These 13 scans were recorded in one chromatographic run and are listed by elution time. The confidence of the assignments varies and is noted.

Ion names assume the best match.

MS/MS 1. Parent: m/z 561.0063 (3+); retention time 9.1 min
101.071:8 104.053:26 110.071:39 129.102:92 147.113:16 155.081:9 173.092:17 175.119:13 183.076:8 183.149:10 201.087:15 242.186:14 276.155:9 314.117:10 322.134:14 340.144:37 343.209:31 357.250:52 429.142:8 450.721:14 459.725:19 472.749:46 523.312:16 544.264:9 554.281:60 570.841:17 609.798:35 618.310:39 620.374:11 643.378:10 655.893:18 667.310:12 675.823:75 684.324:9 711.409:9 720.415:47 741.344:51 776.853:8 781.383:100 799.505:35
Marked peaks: 101.071 Imm-Q, 129.102 y(1)-18, 147.113 y(1), 242.186 b(2), 276.155 y(2), 523.312 y(15)^3, 570.841 y(11)^2, 620.374 y(12)^2, 655.893 y(13)^2, 711.409 y(14)-18^2, 720.415 y(14)^2, 799.505 y(7)
Top candidate: LKEAVAAAQPLKGKEK
Probability: 90%
Other possibilities: none
Mass error: +2.2 ppm

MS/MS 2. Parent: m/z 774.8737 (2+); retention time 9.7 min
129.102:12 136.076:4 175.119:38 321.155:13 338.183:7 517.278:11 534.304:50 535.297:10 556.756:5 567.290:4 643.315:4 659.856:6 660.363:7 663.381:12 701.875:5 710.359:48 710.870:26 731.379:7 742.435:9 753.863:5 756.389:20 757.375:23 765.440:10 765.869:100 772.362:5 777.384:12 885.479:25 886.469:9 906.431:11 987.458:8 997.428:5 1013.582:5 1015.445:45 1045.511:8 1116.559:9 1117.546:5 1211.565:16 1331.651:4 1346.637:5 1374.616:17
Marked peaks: 136.076 Imm-Y, 175.119 y(1), 321.155 y(2)-17, 338.183 y(2), 517.278 y(4)-17, 534.304 y(4), 556.756 b(10)^2, 567.290 y(9)^2, 643.315 b(6), 710.359 y(12)^2, 765.869 precursor-18^2, 772.362 b(7), 777.384 y(6), 906.431 y(7), 997.428 b(9)-18, 1015.445 b(9), 1045.511 y(8)-17, 1116.559 y(9)-17, 1211.565 b(11), 1331.651 y(11)-17, 1346.637 a(12), 1374.616 b(12)
Top candidate: EASQARENEPVYR
Probability: 99%
Other possibilities: none
Mass error: +0.0 ppm

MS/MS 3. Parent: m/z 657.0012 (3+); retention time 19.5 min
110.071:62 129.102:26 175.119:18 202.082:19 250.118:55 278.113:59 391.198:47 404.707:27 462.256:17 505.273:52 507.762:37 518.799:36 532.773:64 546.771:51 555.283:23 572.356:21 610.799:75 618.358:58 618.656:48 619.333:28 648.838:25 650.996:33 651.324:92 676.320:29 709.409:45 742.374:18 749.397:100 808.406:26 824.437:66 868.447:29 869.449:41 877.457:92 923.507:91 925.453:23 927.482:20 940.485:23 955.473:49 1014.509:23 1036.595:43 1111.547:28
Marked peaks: 110.071 Imm-H, 175.119 y(1), 404.707 b(7)^2, 505.273 y(5), 507.762 y(9)^2, 546.771 b(9)^2, 610.799 b(10)^2, 618.358 y(6), 618.656 y(16)^3, 650.996 precursor-18^3, 651.324 precursor-17^3, 676.320 b(11)^2, 749.397 y(7), 808.406 b(7), 877.457 y(8), 927.482 y(16)^2, 955.473 b(8), 1014.509 y(9)
Top candidate: DGRIHTQFHQMLTATGR
Probability: 99%
Other possibilities: none
Mass error: +3.5 ppm

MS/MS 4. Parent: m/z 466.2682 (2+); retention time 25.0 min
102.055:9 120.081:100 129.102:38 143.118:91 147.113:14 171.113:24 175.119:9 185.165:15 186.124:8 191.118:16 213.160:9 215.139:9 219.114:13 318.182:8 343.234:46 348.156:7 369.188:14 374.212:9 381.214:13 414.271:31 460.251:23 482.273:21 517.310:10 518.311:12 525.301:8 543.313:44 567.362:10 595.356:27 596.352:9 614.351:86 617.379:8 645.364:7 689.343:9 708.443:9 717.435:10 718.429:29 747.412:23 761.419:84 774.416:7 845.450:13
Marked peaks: 102.055 Imm-E, 120.081 Imm-F, 129.102 y(1)-18, 143.118 a(2), 147.113 y(1), 171.113 b(2), 191.118 internal FA-28, 219.114 internal FA, 318.182 b(3), 343.234 y(3), 348.156 internal FAE, 381.214 y(7)^2, 414.271 y(4), 525.301 y(5)-18, 543.313 y(5), 614.351 y(6), 761.419 y(7)
Top candidate: GLFAEAPVK
Probability: 99%
Other possibilities: none
Mass error: +4.7 ppm
Probable second peptide in the scan: PRDIIILECTEAKAEGKPTSR/5 at m/z 466.25, with 175.119 y(1), 369.188 b(3), 460.251 y(4), 482.273 b(4), 595.356 b(5), 645.364 y(6), 708.443 b(6), 774.416 y(7), 845.450 y(8)

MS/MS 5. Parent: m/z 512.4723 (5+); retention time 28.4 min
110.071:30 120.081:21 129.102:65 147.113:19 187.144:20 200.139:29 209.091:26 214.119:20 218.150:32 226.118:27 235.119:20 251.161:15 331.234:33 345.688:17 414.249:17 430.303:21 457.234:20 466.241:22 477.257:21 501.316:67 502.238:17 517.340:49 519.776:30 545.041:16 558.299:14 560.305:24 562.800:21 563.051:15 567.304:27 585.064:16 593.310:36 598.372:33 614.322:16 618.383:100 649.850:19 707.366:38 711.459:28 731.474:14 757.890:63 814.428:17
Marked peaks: 110.071 Imm-H, 120.081 Imm-F, 129.102 y(1)-18, 147.113 y(1), 200.139 a(2), 251.161 y(4)^2, 457.234 b(8)-18^2, 466.241 b(8)^2, 501.316 y(4), 519.776 y(8)^2, 593.310 y(9)^2, 649.850 y(10)^2, 707.366 y(11)^2, 757.890 y(12)^2, 814.428 y(13)^2
Top candidate: NLHHISQTLTDLFHREDPTRK
Probability: 90%
Other possibilities: none
Mass error: +4.0 ppm

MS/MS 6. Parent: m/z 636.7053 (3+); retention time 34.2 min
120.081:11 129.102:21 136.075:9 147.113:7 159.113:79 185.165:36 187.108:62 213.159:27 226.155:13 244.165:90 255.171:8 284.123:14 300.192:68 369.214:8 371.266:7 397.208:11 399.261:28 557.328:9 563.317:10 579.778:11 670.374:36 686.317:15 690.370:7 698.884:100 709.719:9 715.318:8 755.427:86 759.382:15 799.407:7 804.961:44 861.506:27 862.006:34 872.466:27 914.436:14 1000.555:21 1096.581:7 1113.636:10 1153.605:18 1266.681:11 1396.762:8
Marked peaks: 129.102 y(1)-18, 147.113 y(1), 159.113 a(2), 185.165 internal VI-28, 187.108 b(2), 213.159 internal VI, 226.155 y(2)-18, 244.165 y(2), 284.123 internal GPE, 300.192 b(3), 371.266 a(4), 397.208 internal IGPE, 399.261 b(4), 557.328 y(10)^2, 670.374 y(12)^2, 690.370 y(13)-17^2, 698.884 y(13)^2, 755.427 y(14)^2, 759.382 y(7), 804.961 y(15)^2, 861.506 y(16)^2, 862.006 y(16)^2 M+1, 872.466 y(8), 1000.555 y(9), 1113.636 y(10), 1396.762 y(13)
Top candidate: SVIVIGPELKLNQCGLPK
Probability: 99%
Other possibilities: none
Mass error: +1.4 ppm

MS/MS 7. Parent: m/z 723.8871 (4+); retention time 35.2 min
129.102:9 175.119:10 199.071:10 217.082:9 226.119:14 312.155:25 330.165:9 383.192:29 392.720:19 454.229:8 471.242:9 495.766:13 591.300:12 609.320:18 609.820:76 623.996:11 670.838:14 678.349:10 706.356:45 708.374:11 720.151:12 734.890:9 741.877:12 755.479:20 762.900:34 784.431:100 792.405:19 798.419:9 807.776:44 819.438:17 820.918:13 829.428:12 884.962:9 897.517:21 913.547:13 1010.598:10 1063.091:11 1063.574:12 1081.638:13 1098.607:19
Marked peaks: 175.119 y(1), 199.071 b(2)-18, 217.082 b(2), 226.119 internal PQ, 312.155 b(3)-18, 330.165 b(3), 383.192 b(4)-18, 392.720 y(7)^2, 454.229 b(5)-18, 784.431 y(7), 807.776 y(23)^3, 897.517 y(8), 1010.598 y(9), 1063.091 y(20)^2, 1081.638 y(10), 1098.607 y(21)^2
Top candidate: ESLAAPQAGDVVHQLSHAAIIPSSLQPR
Probability: 90%
Other possibilities: none
Mass error: -2.1 ppm

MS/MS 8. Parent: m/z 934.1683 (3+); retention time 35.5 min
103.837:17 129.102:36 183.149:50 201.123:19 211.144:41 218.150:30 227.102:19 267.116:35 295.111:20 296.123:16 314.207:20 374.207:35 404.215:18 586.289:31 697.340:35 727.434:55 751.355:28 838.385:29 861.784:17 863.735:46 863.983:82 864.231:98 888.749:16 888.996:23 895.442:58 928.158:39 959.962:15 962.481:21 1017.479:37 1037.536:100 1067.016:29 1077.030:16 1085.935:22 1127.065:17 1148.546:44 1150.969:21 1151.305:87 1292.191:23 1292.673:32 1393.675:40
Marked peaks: 129.102 y(1)-18, 201.123 y(2)-17, 218.150 y(2), 404.215 y(4), 586.289 b(10)^2, 727.434 y(7), 863.983 y(16)-18^2, 928.158 precursor-18^3, 1037.536 b(18)^2, 1292.191 b(23)^2
Top candidate: VLSVDRDRDDNATLKLFDPLIADAK
Probability: 60%
Other possibilities: another sequence or form (confidence 40%)

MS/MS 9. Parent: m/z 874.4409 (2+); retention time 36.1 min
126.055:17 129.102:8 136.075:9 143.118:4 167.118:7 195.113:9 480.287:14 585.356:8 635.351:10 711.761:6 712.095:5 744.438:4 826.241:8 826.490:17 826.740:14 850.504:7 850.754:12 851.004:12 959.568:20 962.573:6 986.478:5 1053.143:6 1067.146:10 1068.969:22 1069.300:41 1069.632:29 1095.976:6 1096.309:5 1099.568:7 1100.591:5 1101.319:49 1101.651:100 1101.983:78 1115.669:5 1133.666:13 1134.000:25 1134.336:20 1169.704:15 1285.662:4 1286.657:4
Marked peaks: 129.102 y(1)-18, 136.075 Imm-Y, 143.118 a(2), 986.478 y(8), 1099.568 y(9), 1285.662 y(11), 1286.657 y(11) M+1
Top candidate: AVYESVLNMMTYAKK
Probability: 60%
Other possibilities: another sequence or form (confidence 40%)

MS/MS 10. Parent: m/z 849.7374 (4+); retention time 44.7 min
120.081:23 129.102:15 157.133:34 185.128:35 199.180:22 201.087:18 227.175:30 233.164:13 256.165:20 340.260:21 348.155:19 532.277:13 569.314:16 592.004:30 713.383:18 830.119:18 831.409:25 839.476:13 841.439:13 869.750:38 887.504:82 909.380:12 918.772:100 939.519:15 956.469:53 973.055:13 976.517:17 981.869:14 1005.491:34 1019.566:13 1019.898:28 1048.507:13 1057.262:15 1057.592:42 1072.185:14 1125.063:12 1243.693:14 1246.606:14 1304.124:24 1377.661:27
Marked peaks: 120.081 Imm-F, 199.180 a(2), 227.175 b(2), 256.165 internal AIA, 340.260 b(3), 592.004 y(17)^3, 887.504 y(17)^2, 981.869 y(28)^3, 1019.566 y(29)^3, 1019.898 y(29)^3 M+1, 1057.262 y(30)^3, 1057.592 y(30)^3 M+1, 1243.693 y(24)^2
Top candidate: ILLLQDTLPDKTTGLPGGTGSAIARELLTKFR
Probability: 60%
Other possibilities: another sequence or form (confidence 40%)

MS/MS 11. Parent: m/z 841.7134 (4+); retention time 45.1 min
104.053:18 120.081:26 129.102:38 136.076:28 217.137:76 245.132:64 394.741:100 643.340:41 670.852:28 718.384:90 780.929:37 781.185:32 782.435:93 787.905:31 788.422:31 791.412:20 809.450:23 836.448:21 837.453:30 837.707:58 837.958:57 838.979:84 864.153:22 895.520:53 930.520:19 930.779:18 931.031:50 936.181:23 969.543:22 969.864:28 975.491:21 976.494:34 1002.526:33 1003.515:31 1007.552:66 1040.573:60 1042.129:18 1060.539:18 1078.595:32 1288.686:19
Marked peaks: 104.053 Imm-M, 136.076 Imm-Y, 217.137 a(2), 245.132 b(2), 394.741 y(7)^2, 670.852 b(13)^2, 718.384 y(13)^2, 782.435 y(14)^2, 787.905 b(15)^2, 837.453 precursor-17^4, 837.707 precursor-17^4 M+1, 837.958 precursor-17^4 M+2, 838.979 y(15)^2, 895.520 y(16)^2, 931.031 y(17)^2, 969.543 y(27)^3, 1007.552 y(28)^3, 1040.573 y(29)^3, 1078.595 b(20)^2, 1288.686 b(24)^2
Top candidate: MLVNTTDRAPALGYAILKNLAYADGLRVSTR
Probability: 90%
Other possibilities: none
Mass error: +3.3 ppm

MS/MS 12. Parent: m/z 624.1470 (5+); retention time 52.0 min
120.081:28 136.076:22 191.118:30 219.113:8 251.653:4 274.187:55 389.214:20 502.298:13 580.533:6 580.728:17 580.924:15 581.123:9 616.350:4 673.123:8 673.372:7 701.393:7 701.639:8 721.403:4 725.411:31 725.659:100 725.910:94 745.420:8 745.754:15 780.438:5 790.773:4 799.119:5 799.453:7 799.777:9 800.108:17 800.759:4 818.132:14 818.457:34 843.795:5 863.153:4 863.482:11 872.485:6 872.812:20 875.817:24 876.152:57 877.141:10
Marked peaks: 120.081 Imm-F, 136.076 Imm-Y, 191.118 a(2), 219.113 b(2), 251.653 y(4)^2, 274.187 y(2), 389.214 y(3), 502.298 y(4), 799.119 b(22)^3, 799.453 b(22)^3 M+1
Top candidate: AFPILRDLMVDRSALDRIIAAGGYIDVR
Probability: 60%
Other possibilities: another sequence or form (confidence 40%)

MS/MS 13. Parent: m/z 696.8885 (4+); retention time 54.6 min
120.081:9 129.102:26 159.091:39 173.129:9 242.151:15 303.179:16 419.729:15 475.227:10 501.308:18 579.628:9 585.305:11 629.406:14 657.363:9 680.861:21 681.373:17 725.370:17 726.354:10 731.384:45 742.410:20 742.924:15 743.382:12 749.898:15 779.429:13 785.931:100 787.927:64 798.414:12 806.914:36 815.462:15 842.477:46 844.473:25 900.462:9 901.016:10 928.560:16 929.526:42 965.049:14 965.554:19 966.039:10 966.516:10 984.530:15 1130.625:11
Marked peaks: 129.102 y(1)-18, 242.151 y(4)-18^2, 501.308 y(4), 585.305 b(6), 629.406 y(5), 680.861 y(12)^2, 725.370 b(8)-18, 726.354 b(8)-17, 731.384 y(13)^2, 743.382 b(8), 779.429 y(14)-17^2, 787.927 y(14)^2, 815.462 y(7), 844.473 y(15)^2, 901.016 y(16)^2, 928.560 y(8), 929.526 y(17)^2, 965.049 y(18)^2, 965.554 y(18)^2 M+1, 966.516 b(11)-18, 984.530 b(11), 1130.625 y(10)
Top candidate: SALQNAASIAGLLLTTECVIADKPEKK
Probability: 99%
Other possibilities: none
Mass error: +5.2 ppm

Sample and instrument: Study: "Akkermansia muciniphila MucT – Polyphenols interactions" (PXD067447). The biological source of the sample is Akkermansia muciniphila ATCC BAA-835. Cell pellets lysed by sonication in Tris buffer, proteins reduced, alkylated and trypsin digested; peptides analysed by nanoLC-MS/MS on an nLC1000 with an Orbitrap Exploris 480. Recorded for this sample: strain: MucT (ATCC BAA-835); material: cells; medium: basal medium; treatment: vehicle control; time: 12 h. Cleaved with trypsin. The fragmentation method was HCD, and the measurements were made on Orbitrap Exploris 480.